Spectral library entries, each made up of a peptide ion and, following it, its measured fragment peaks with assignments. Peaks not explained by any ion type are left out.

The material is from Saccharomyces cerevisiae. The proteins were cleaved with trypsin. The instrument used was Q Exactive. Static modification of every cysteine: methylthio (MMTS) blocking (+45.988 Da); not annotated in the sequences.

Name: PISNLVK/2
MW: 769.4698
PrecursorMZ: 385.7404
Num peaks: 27
70.066 100 imm P
72.081 23 imm V
84.081 11 imm K-NH3
86.097 25 imm L/I
87.056 2 imm N
129.102 12 y1-H2O
130.086 15 y1-NH3
147.112 20 y1
183.149 50 a2
202.082 9 internal-SN
211.144 9 b2
228.132 1 internal-NL
246.181 8 y2
297.155 1 internal-ISN-H2O
298.177 2 b3
315.165 25 internal-ISN
359.265 3 y3
394.207 4 b4-H2O
395.192 1 b4-NH3
412.218 12 b4
414.236 5 internal-SNLV
428.249 4 internal-ISNL
497.307 8 a5
508.273 1 b5-NH3
525.300 11 b5
560.338 31 y5
673.421 15 y6
Posterior probability: 99%

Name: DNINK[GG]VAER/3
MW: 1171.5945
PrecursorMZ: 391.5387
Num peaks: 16
86.097 44 imm L/I
87.056 9 imm N
88.040 23 a1
158.092 6 y1-NH3
175.119 39 y1
212.066 6 b2-H2O
213.050 10 b2-NH3
230.077 39 b2
304.161 17 y2
343.160 6 b3
357.186 8 y3-H2O
358.706 6 y5²⁺
375.198 100 y3
474.267 46 y4
716.401 9 y5
830.449 7 y6
Posterior probability: 90%